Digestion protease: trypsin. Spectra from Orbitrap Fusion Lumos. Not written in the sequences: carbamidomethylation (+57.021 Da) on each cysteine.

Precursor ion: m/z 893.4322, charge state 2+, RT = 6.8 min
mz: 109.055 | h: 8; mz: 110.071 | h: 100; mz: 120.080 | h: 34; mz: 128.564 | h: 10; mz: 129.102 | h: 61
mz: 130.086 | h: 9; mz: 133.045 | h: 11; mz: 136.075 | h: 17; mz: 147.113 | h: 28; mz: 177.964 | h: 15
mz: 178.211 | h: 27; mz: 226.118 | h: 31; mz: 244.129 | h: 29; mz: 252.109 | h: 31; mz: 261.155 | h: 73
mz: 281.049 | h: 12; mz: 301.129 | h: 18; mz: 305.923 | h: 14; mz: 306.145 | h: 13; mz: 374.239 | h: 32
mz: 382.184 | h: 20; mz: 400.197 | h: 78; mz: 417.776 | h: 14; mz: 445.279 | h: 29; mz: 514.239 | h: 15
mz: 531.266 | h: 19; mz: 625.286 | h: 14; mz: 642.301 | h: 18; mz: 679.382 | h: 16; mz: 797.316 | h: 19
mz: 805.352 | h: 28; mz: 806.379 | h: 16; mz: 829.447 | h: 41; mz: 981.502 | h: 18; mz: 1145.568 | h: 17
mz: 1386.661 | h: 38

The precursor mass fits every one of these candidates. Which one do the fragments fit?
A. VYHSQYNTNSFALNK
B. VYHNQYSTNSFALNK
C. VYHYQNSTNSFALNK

B
Matched ions (b and y): 7 for A, 11 for B and 9 for C.

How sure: 99%
Peak labels: immonium H (110.071), immonium F (120.080), y1-18 (129.102), y1-17 (130.086), immonium Y (136.075), y1 (147.113), y2-17 (244.129), int HN (252.109), y2 (261.155), int YH (301.129), int SFA (306.145), y3 (374.239), b3-18 (382.184), b3 (400.197), y4 (445.279), b4 (514.239), b5 (642.301), y6 (679.382), b6 (805.352), y9 (981.502), y12 (1386.661)